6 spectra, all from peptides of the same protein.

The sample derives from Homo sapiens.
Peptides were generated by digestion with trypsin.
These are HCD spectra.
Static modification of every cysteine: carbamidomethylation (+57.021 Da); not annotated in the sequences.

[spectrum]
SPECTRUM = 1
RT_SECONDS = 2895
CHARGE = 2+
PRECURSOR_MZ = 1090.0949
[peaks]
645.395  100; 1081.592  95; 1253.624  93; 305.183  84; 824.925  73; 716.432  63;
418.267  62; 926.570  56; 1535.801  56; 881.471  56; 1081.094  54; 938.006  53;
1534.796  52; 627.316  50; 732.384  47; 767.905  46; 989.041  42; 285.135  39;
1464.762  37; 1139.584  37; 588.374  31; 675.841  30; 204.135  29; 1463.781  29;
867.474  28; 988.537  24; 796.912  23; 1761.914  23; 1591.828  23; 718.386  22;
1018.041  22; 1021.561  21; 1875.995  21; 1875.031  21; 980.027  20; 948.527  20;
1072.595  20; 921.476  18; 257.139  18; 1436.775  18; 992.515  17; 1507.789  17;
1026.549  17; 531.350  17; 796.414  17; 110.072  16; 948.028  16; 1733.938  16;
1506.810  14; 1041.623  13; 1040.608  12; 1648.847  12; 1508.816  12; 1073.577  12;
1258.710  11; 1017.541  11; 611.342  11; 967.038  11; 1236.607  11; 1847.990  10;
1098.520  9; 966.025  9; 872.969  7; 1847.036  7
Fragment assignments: 204.135 y2+ +GK | 305.183 y3+ +T | 418.267 y4+ +L | 531.350 y5+ +L | 588.374 y6+ +G | 645.395 y7+ +G | 716.432 y8+ +A | 926.570 y10+ +PL | 1040.608 y11+ +N | 1258.710 y13+ +AF | 948.028 y18++ | 1021.561 y19++ +F | 285.135 b2+ +HF | 611.342 b5+ +GLR | 921.476 b7+ +FY | 992.515 b8+ +A | 1139.584 b9+ +F | 1253.624 b10+ +N | 627.316 b10++ | 675.841 b11++ +P | 1463.781 b12+ +L | 732.384 b12++ | 1534.796 b13+ +A | 767.905 b13++ | 1591.828 b14+ +G | 796.414 b14++ | 1648.847 b15+ +G | 824.925 b15++ | 1761.914 b16+ +L | 881.471 b16++ | 1875.031 b17+ +L | 938.006 b17++ | 988.537 b18++ +T | 1236.607 b10-NH3+ | 980.027 b18-NH3++ | 257.139 a2+ | 1506.810 a13+ | 1733.938 a16+ | 1081.094 precursor-H2O++ | 1081.592 precursor-NH3++ | 110.072 immonium H | 796.912 b14++ iso1 | 948.527 y18++ iso1 | 989.041 b18++ iso1 | 1535.801 b13+ iso1
Peptide matches: {"HFGLRFYAFNPLAGGLLTGK": "confident, 99%"}

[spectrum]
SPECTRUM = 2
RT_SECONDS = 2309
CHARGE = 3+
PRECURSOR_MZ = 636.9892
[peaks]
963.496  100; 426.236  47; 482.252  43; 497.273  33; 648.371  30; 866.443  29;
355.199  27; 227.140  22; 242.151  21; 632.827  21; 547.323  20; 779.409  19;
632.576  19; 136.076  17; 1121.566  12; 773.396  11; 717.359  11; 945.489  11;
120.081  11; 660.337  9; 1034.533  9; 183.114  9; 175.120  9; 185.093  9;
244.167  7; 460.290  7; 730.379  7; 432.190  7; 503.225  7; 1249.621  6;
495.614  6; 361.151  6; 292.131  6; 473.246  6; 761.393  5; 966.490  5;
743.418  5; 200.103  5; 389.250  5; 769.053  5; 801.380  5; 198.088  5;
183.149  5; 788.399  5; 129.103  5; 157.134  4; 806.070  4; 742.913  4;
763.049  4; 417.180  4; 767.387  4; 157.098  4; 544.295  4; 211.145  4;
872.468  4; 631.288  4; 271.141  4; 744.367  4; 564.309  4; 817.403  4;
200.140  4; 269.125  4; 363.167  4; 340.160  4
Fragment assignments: 175.120 y1+ +R | 389.250 y3+ +TL | 460.290 y4+ +A | 547.323 y5+ +S | 648.371 y6+ +T | 779.409 y7+ +M | 866.443 y8+ +S | 963.496 y9+ +P | 482.252 y9++ | 1034.533 y10+ +A | 1121.566 y11+ +S | 1249.621 y13+ +GA | 227.140 b2+ +[Acetyl]-AL | 355.199 b3+ +Q | 426.236 b4+ +A | 497.273 b5+ +A | 660.337 b6+ +Y | 717.359 b7+ +G | 788.399 b8+ +A | 761.393 y7-H2O+ | 945.489 y9-H2O+ | 473.246 y9-H2O++ | 157.098 int. PS-CO | 185.093 int. PS | 200.103 int. QA | 242.151 int. LQ | 271.141 int. QAA | 292.131 int. AYG | 363.167 int. AAYG | 417.180 int. PSMT | 136.076 immonium Y
Peptide matches: {"[Acetyl]-ALQAAYGASAPSMTSATLR": "confident, 99%"}

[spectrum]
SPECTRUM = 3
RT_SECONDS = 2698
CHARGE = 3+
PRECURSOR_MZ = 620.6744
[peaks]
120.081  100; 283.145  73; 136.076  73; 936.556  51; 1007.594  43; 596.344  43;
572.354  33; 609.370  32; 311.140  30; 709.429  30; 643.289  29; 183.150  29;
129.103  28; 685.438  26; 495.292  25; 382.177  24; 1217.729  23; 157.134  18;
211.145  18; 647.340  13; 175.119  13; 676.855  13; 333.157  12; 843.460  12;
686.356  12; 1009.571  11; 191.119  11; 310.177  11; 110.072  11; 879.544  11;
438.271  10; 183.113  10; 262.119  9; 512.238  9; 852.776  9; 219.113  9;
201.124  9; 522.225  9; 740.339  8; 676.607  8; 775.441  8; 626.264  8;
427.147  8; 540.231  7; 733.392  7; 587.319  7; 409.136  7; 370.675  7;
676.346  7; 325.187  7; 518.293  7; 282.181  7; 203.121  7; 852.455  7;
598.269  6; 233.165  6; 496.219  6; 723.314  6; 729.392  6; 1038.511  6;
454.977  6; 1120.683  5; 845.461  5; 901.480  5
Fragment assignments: 310.177 y2+ +YK | 438.271 y3+ +K | 495.292 y4+ +G | 596.344 y5+ +T | 709.429 y6+ +L | 879.544 y8+ +GL | 936.556 y9+ +G | 1007.594 y10+ +A | 1120.683 y11+ +L | 1217.729 y12+ +P | 609.370 y12++ | 775.441 y15++ +AFN | 311.140 b2+ +FY | 382.177 b3+ +A | 643.289 b5+ +FN | 740.339 b6+ +P | 1038.511 b10+ | 129.103 y1-H2O+ | 626.264 b5-NH3+ | 723.314 b6-NH3+ | 283.145 a2+ | 183.150 int. PL-CO | 191.119 int. AF-CO | 211.145 int. PL | 219.113 int. AF | 262.119 int. FN | 282.181 int. PLA | 325.187 int. NPL | 333.157 int. AFN | 496.219 int. YAFN | 120.081 immonium F | 136.076 immonium Y
Peptide matches: {"FYAFNPLAGGLLTGKYK": "confident, 99%"}

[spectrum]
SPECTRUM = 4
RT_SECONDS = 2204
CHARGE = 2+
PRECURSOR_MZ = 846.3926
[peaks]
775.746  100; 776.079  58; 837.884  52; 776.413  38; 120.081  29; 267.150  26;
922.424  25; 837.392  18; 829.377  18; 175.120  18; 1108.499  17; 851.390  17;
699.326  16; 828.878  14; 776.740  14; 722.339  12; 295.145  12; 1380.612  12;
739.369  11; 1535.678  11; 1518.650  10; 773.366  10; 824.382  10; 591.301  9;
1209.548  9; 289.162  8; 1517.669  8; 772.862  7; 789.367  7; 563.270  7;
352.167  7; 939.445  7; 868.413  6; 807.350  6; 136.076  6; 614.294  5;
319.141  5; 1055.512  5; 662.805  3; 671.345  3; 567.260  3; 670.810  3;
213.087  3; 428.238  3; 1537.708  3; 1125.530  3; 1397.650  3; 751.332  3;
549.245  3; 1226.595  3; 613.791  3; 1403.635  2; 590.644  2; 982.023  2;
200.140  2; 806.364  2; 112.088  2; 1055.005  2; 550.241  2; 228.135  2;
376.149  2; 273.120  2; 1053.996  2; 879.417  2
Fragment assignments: 175.120 y1+ +R | 289.162 y2+ +N | 739.369 y5+ +MYR | 868.413 y6+ +E | 939.445 y7+ +A | 1125.530 y8+ +W | 563.270 y8++ | 1226.595 y9+ +T | 613.791 y9++ | 670.810 y10++ +N | 1397.650 y11+ +G | 699.326 y11++ | 772.862 y12++ +F | 295.145 b2+ +FF | 352.167 b3+ +G | 567.260 b5+ +NT | 824.382 b7+ +WA | 1403.635 b11+ | 1517.669 b12+ +N | 428.238 y3-NH3+ | 591.301 y4-NH3+ | 722.339 y5-NH3+ | 851.390 y6-NH3+ | 922.424 y7-NH3+ | 1108.499 y8-NH3+ | 1209.548 y9-NH3+ | 1380.612 y11-NH3+ | 549.245 b5-H2O+ | 806.364 b7-H2O+ | 807.350 b7-NH3+ | 267.150 a2+ | 837.392 precursor-H2O++ | 837.884 precursor-NH3++ | 273.120 int. GNT | 319.141 int. FGN | 112.088 immonium R-NH3 | 120.081 immonium F | 136.076 immonium Y | 773.366 y12++ iso1
Peptide matches: {"FFGNTWAEMYRNR": "confident, 99%"}

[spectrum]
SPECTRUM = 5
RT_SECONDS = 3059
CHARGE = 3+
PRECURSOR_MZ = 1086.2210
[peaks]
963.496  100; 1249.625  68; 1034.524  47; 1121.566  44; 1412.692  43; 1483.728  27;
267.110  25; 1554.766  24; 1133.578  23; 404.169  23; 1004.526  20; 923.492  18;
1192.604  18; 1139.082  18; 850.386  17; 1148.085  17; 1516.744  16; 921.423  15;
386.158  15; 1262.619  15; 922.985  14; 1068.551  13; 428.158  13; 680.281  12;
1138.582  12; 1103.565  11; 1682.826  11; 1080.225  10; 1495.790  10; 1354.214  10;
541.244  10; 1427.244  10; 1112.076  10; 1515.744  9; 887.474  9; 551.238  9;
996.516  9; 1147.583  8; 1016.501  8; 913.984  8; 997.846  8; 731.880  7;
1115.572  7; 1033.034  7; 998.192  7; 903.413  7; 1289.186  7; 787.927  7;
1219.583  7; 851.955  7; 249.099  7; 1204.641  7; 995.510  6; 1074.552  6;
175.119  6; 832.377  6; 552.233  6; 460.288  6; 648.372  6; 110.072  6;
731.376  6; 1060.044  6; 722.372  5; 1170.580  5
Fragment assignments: 175.119 y1+ +R | 460.288 y4+ +ATL | 648.372 y6+ +TS | 963.496 y9+ +PSM | 1121.566 y11+ +SA | 1192.604 y12+ +A | 1249.625 y13+ +G | 1412.692 y14+ +Y | 1483.728 y15+ +A | 1554.766 y16+ +A | 1682.826 y17+ +Q | 1289.186 y26++ | 1427.244 y28++ +FE | 1495.790 y29++ +H | 267.110 b2+ +EH | 404.169 b3+ +H | 551.238 b4+ +F | 680.281 b5+ +E | 850.386 b7+ +GI | 921.423 b8+ +A | 1133.578 b10+ +LV | 1262.619 b11+ +E | 731.376 b13++ +KA | 787.927 b14++ +L | 851.955 b15++ +Q | 887.474 b16++ +A | 922.985 b17++ +A | 1004.526 b18++ +Y | 1033.034 b19++ +G | 1068.551 b20++ +A | 1112.076 b21++ +S | 1147.583 b22++ +A | 1103.565 y11-H2O+ | 249.099 b2-H2O+ | 386.158 b3-H2O+ | 832.377 b7-H2O+ | 903.413 b8-H2O+ | 1016.501 b9-H2O+ | 1115.572 b10-H2O+ | 722.372 b13-H2O++ | 913.984 b17-H2O++ | 995.510 b18-H2O++ | 1060.044 b20-NH3++ | 1138.582 b22-H2O++ | 1139.082 b22-NH3++ | 1080.225 precursor-H2O+++ | 110.072 immonium H | 731.880 b13++ iso1 | 923.492 b17++ iso1 | 1148.085 b22++ iso1
Peptide matches: {"EHHFEGIALVEKALQAAYGASAPSMTSATLR": "confident, 99%"}

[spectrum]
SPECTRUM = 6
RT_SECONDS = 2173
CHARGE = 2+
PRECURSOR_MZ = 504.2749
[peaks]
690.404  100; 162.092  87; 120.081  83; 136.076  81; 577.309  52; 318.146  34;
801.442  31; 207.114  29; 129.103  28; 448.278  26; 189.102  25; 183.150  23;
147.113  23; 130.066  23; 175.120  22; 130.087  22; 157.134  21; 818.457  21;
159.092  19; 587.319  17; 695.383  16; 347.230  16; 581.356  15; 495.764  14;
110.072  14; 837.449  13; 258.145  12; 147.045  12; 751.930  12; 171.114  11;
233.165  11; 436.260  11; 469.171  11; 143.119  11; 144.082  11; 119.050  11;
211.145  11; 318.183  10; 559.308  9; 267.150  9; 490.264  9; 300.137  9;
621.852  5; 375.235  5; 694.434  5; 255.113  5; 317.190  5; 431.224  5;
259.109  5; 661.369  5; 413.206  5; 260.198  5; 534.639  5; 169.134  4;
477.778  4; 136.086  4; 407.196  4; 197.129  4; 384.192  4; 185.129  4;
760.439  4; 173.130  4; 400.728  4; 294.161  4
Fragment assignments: 147.113 y1+ +K | 260.198 y2+ +L | 347.230 y3+ +S | 448.278 y4+ +T | 690.404 y6+ +LE | 818.457 y7+ +Q | 318.146 b2+ +[Acetyl]-FQ | 431.224 b3+ +L | 129.103 y1-H2O+ | 130.087 y1-NH3+ | 559.308 y5-H2O+ | 801.442 y7-NH3+ | 400.728 y7-H2O++ | 300.137 b2-H2O+ | 162.092 a1+ | 495.764 precursor-NH3++ | 120.081 immonium F
Peptide matches: {"[Acetyl]-FQLETSLK": "confident, 99%"}

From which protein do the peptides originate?
Aldo-keto reductase family 7 member A3 (AKR7A3, O95154).

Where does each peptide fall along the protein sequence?
FQLETSLK (93-100), HFGLRFYAFNPLAGGLLTGK (189-208), FYAFNPLAGGLLTGKYK (194-210), FFGNTWAEMYRNR (223-235), EHHFEGIALVEKALQAAYGASAPSMTSATLR (239-269), ALQAAYGASAPSMTSATLR (251-269).

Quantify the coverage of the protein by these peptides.
Of 331 residues, they cover 74 (22%).